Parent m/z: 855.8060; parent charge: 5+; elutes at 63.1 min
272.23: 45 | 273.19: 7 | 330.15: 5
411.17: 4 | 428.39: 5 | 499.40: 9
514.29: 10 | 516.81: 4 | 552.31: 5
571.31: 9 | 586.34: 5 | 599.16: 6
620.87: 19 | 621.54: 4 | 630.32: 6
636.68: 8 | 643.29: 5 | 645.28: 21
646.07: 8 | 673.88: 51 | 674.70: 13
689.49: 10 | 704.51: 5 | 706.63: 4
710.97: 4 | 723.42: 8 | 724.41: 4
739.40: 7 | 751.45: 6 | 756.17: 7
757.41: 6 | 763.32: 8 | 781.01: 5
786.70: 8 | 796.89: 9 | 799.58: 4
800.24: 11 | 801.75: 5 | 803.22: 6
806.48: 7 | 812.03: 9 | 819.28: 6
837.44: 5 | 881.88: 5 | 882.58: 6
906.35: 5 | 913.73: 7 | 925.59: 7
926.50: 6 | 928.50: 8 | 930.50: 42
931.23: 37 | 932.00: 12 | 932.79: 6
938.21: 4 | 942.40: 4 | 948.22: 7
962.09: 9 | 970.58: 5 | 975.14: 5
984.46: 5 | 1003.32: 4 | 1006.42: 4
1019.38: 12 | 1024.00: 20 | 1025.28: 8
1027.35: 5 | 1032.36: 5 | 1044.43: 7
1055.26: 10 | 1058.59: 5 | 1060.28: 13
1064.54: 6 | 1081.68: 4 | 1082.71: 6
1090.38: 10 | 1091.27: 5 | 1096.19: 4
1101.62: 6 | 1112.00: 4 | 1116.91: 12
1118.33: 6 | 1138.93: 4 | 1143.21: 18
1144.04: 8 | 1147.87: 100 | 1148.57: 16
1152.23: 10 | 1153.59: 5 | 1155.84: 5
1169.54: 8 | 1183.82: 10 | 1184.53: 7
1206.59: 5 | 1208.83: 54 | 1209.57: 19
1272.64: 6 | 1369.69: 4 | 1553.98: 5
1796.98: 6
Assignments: y9 1032.36 | y12 2+ 645.28 | y13 2+ 673.88 | y15 2+ 796.89 | y18 2+ 930.50 | b12 1153.59 | b20 2+ 1101.62 | b21 2+ 1152.23 | b22 2+ 1208.83 | y2-NH3 272.23 | b21-H2O 2+ or b33-H2O 3+ 1143.21
Likeliest peptide: IAPGAHFTMGGLWVNYDHM[Oxidation]STIPGLFVGGEASNNYHGANR
Match confidence: possible, 50%
Could also be: IAPGAHFTM[Oxidation]GGLWVNYDHMSTIPGLFVGGEASNNYHGANR [possible, 40%]
Source protein: Succinate dehydrogenase (sdhA, A0A9X5LTU8)
Residues: 409-448
Neutral mass: 4273.994 Da

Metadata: The sample comes from Cutibacterium granulosum DSM 20700. enzyme=trypsin. Mass spectrometer: Orbitrap Fusion Lumos. Fragmentation method: CID. Low-resolution MS/MS; allow 0.5 m/z on fragment masses.